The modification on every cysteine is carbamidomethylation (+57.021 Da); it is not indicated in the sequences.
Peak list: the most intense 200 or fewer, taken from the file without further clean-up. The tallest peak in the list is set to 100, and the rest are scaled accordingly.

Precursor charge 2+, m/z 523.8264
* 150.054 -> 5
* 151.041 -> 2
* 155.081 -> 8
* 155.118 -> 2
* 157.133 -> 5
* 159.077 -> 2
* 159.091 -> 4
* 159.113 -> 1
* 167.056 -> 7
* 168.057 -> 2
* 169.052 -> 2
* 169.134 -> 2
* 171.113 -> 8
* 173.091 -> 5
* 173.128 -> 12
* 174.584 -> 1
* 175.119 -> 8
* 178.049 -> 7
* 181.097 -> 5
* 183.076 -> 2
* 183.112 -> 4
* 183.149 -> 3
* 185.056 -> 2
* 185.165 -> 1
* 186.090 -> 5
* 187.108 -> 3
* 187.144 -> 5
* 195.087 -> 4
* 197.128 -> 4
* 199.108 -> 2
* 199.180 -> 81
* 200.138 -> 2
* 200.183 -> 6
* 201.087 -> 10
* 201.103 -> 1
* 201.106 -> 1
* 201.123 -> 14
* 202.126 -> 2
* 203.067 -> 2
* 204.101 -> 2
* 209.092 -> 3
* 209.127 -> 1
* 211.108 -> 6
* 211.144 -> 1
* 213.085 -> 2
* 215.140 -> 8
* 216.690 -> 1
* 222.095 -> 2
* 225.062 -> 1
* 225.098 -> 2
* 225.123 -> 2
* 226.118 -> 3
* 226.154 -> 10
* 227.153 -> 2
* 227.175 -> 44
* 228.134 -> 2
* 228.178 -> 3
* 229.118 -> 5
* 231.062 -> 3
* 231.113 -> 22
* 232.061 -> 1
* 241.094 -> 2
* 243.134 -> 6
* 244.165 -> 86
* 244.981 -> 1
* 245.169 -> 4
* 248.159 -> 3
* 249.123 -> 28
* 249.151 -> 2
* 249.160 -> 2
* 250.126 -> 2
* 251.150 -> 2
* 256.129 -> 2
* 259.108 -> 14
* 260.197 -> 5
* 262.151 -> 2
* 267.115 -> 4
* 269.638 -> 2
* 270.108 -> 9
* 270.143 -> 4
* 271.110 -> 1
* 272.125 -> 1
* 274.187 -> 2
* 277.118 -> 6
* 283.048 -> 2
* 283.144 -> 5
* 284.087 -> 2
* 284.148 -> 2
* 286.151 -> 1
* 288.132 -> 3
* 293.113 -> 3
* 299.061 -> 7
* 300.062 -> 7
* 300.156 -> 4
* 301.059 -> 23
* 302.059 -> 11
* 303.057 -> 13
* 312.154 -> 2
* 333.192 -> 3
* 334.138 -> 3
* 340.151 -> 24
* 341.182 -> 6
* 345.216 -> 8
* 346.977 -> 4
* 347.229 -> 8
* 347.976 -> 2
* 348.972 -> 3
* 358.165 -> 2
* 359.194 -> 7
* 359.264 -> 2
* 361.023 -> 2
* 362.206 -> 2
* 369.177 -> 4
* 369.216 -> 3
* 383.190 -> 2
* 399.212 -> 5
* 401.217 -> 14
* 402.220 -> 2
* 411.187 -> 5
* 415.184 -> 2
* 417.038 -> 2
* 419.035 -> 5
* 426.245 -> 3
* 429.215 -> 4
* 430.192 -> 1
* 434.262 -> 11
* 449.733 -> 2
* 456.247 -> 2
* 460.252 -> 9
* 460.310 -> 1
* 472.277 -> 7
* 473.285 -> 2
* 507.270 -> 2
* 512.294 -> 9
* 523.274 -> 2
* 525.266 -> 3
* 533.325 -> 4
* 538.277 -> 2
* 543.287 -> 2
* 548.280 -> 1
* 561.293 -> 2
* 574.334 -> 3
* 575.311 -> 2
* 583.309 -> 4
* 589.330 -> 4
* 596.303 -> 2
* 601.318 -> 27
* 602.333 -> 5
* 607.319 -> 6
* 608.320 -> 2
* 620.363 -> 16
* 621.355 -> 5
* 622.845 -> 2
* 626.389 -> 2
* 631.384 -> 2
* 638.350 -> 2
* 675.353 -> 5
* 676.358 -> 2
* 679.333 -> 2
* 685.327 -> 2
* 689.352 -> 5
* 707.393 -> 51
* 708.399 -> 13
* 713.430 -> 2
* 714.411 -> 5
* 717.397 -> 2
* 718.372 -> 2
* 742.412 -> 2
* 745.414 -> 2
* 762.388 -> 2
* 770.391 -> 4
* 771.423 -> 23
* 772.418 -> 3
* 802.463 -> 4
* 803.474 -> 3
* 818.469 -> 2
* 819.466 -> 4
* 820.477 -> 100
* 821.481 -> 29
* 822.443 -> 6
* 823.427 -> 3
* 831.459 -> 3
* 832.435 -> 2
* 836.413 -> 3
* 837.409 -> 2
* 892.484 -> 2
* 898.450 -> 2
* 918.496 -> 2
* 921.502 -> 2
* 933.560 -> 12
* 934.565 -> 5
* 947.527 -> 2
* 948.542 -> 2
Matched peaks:
260.197 → y2 +LK
347.229 → y3 +S
434.262 → y4 +S
533.325 → y5 +V
620.363 → y6 +S
707.393 → y7 +S
820.477 → y8 +L
933.560 → y9 +L
227.175 → b2 +LL
802.463 → y8-H2O
199.180 → a2
200.183 → a2 iso1
228.178 → b2 iso1
708.399 → y7 iso1
821.481 → y8 iso1
934.565 → y9 iso1
Proposed sequence: LLLSSVSSLK
ID confidence: confident
PTMs: none | Chemical formula: C47H87N11O15 | Monoisotopic mass: 1045.6383 Da | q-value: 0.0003 | Source protein: Phenylalanine--tRNA ligase alpha subunit (pheS, O67087) | Protein's organism: Aquifex aeolicus | Residues whose order the peaks leave open: L9-K10
Probable second peptide in the scan: EFGIEIDPK (2+), giving y2 244.165, b2 277.118, b3 334.138, y3 359.194, y4 472.277, y5 601.318, b6 689.352, y7 771.423, y8 918.496

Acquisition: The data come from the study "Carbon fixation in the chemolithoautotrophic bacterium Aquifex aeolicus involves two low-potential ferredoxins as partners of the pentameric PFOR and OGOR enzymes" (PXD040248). Species sampled: Aquifex aeolicus. Sample conditions: strain: VF5; material: cells; medium: SME mineral medium with thiosulfate under H2/CO2; time: late exponential phase; extract: total protein extract (5% SDS), S-Trap digestion. Cleaved with trypsin. These are HCD spectra acquired on Q Exactive.